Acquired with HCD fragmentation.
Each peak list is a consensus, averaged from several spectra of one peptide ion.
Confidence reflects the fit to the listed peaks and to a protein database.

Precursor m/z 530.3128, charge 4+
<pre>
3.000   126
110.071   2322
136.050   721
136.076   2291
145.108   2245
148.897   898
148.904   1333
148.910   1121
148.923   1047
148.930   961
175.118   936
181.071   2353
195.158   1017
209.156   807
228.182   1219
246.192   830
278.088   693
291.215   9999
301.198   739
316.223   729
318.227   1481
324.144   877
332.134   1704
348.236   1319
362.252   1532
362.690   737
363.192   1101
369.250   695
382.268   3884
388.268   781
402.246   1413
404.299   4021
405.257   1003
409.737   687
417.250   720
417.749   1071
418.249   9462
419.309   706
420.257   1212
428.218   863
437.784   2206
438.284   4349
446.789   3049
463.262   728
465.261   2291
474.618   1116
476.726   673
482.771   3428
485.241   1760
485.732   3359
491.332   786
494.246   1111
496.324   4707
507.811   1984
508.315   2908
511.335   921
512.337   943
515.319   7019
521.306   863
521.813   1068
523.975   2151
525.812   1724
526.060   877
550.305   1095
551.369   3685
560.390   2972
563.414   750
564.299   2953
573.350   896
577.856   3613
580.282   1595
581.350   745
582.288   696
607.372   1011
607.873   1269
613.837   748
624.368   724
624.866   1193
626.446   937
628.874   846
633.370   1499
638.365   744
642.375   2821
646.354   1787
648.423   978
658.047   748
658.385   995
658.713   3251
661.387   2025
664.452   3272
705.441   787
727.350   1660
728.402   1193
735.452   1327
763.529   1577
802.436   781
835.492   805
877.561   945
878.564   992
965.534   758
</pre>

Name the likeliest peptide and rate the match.
[iTRAQ4plex]-K[iTRAQ4plex]VFGDEYVESLK[iTRAQ4plex]K[iTRAQ4plex] (confidence 99%)

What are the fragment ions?
136.076 = immonium Y | 145.108 = cleaved tag | 209.156 = b1++ | 291.215 = y1+ | 382.268 = y4++ | 409.737 = b5-NH3++ | 418.249 = b5++ | 437.784 = y5-H2O++ | 446.789 = y5++ | 482.771 = b6++ | 496.324 = y6++ | 525.812 = precursor-H2O++++ | 526.060 = precursor-NH3++++ | 563.414 = y2+ | 564.299 = b7++ | 577.856 = y7++ | 613.837 = b8++ | 633.370 = y8-H2O++ | 642.375 = y8++ | 728.402 = y10++ | 763.529 = y4+ | 835.492 = b5+